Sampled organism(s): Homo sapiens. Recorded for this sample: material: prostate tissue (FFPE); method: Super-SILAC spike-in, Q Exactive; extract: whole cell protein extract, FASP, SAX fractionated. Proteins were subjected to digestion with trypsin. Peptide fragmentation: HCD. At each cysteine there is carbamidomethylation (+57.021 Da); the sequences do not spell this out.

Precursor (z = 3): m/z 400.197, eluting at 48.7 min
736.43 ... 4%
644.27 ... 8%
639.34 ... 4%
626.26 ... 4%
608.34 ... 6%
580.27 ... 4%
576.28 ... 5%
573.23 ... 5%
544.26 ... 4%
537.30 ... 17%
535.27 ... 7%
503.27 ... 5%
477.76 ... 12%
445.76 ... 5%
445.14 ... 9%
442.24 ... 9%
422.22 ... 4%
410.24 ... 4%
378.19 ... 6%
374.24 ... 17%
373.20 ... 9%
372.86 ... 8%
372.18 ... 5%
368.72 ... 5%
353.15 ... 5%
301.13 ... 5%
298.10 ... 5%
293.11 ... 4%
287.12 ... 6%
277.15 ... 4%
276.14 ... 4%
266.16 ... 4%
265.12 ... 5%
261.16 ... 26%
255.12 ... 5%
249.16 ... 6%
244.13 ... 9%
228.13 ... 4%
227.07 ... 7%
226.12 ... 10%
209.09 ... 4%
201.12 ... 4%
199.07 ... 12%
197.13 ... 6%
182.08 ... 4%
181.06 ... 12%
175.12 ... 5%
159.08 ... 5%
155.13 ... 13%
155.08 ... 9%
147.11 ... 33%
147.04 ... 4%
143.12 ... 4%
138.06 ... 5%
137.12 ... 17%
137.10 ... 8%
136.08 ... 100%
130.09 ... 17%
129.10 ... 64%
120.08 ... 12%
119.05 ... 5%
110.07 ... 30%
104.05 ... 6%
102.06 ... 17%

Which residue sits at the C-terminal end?
Lysine, K.

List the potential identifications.
EDAM[Oxidation]KAYINK, 99%

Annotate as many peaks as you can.
- 136.08: immonium Y
- 129.10: y1-H2O+
- 147.11: y1+
- 261.16: y2+
- 537.30: y4+
- 130.09: y1-NH3+
- 374.24: y3+
- 102.06: a1+
- 477.76: y8++
- 445.14: b4-H2O+
- 442.24: y7++
- 244.13: y2-NH3+
- 644.27: b6-H2O+
- 227.07: b2-H2O+
- 535.27: y9++
- 287.12: b5-H2O++
- 104.05: immonium M
- 608.34: y5+
- 298.10: b3-H2O+
- 573.23: b5-H2O+
- 368.72: y6++
- 503.27: y9-CH4SO++
- 228.13: internal-IN
- 410.24: y7-CH4SO++
- 276.14: internal-M[Oxidation]K
- 736.43: y6+

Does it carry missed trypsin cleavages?
1, on the C-terminal side of K5.

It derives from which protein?
Acyl-CoA-binding protein (DBI, P07108), residues 68 to 77.

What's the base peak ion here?
The peak at m/z 136.08 comes from immonium Y, that is, the immonium ion of tyrosine.

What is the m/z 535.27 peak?
At m/z 535.27: y9++, corresponding to the last 9 residues (DAMKAYINK), charge 2+.